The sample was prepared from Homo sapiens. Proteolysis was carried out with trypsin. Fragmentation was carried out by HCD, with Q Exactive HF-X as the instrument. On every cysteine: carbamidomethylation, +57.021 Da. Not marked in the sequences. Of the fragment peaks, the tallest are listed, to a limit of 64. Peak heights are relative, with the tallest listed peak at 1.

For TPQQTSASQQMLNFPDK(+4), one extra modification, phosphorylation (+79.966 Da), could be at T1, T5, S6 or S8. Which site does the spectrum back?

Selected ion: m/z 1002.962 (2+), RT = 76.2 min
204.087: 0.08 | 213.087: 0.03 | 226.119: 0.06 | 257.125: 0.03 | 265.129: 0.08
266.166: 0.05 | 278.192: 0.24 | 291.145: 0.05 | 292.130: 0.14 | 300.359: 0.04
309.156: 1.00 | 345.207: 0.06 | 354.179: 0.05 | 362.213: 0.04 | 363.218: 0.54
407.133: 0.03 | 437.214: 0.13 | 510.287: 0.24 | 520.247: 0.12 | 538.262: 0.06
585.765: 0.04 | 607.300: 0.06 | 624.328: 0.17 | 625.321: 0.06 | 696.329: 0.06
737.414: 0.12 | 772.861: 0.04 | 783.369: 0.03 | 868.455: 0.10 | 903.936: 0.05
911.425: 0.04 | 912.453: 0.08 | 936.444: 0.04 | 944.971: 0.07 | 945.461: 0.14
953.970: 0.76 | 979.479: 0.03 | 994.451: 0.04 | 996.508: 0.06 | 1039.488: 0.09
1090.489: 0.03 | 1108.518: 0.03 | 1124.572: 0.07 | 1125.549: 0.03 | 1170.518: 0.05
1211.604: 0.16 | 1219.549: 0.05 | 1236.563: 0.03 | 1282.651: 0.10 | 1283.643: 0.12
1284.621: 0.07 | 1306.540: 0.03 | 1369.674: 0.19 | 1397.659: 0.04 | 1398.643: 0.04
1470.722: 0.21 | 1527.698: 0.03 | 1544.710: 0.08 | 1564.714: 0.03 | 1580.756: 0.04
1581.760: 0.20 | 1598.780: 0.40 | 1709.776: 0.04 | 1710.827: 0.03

The modification must be on T1, not on T5, to fit y16++ at 912.453, y13+ at 1470.722 and y14+ at 1598.780. A modification at T1 accounts for y12+ at 1369.674, y13+ at 1470.722 and y14+ at 1598.780, whereas one at S6 does not. With the modification on T1 there is a fit to y12+ at 1369.674, y13+ at 1470.722 and y14+ at 1598.780; with it on S8 there is not. The modification lies on T1, hence T(ph)PQQTSASQQMLNFPDK(+4).

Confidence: 99%
Fragment ions: 213.09 -> int. PD | 226.12 -> int. PQ | 257.13 -> int. QQ | 266.17 -> y2+ | 309.16 -> b3-H3PO4+ | 345.21 -> y3-H2O+ | 354.18 -> int. PQQ | 363.22 -> y3+ | 407.13 -> b3+ | 437.21 -> b4-H3PO4+ | 510.29 -> y4+ | 538.26 -> b5-H3PO4+ | 607.30 -> y5-NH3+ | 624.33 -> y5+ | 696.33 -> b7-H3PO4+ | 737.41 -> y6+ | 783.37 -> b8-H3PO4+ | 868.46 -> y7+ | 903.94 -> y16-NH3++ | 911.43 -> b9-H3PO4+ | 912.45 -> y16++ | 953.97 -> p-H3PO4++ | 979.48 -> y8-NH3+ | 994.45 -> p-NH3++ | 996.51 -> y8+ | 1039.49 -> b10-H3PO4+ | 1124.57 -> y9+ | 1170.52 -> b11-H3PO4+ | 1211.60 -> y10+ | 1282.65 -> y11+ | 1369.67 -> y12+ | 1397.66 -> b13-H3PO4+ | 1470.72 -> y13+ | 1544.71 -> b14-H3PO4+ | 1580.76 -> y14-H2O+ | 1581.76 -> y14-NH3+ | 1598.78 -> y14+